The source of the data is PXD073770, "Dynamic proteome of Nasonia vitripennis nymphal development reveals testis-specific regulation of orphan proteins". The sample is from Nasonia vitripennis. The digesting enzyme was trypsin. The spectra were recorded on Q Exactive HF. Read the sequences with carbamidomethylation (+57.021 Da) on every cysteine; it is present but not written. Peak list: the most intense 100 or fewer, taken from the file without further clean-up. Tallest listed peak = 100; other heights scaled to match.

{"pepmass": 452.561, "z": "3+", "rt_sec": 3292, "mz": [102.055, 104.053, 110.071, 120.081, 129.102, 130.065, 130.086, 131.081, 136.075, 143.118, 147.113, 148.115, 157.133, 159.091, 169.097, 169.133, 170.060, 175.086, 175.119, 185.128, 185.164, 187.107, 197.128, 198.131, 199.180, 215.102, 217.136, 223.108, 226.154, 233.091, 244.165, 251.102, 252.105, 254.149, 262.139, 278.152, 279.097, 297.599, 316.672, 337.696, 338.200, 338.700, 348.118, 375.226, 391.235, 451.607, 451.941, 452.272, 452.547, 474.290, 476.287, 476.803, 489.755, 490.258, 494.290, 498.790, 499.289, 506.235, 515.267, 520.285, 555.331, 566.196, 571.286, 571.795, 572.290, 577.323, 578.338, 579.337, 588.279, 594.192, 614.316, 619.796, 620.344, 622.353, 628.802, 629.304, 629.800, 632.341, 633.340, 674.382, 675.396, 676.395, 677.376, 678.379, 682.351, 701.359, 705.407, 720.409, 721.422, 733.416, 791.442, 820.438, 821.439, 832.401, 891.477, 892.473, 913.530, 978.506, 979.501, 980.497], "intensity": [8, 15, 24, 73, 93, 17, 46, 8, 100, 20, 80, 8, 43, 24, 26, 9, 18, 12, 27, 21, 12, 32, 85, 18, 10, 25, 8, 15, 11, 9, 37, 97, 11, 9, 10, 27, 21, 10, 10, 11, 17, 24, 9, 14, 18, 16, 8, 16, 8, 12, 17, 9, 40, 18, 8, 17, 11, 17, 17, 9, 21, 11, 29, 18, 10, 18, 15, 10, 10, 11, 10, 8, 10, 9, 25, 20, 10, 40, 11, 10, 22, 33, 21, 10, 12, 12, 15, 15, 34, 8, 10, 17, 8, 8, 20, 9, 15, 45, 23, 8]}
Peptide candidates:
1) VDYSADKWLMK: secure
Modified residues: none
Theoretical neutral mass: 1354.6591 Da
Intensity explained: 37%
Backbone bonds with an ion: 10 of 10
Measured neutral mass: 1354.661 Da
Assignments: 104.053 immonium M, 129.102 y1-H2O, 130.086 y1-NH3, 136.075 immonium Y, 147.113 y1, 148.115 y1+i, 159.091 immonium W, 187.107 a2, 215.102 b2, 278.152 y2, 391.235 y3, 489.755 y8²⁺, 490.258 y8²⁺+i, 571.286 y9²⁺, 577.323 y4, 619.796 y10-H2O²⁺, 628.802 y10²⁺, 629.304 y10²⁺+i, 629.800 y10²⁺+2i, 705.407 y5, 820.438 y6, 821.439 y6+i, 891.477 y7, 892.473 y7+i, 978.506 y8, 979.501 y8+i, 980.497 y8+2i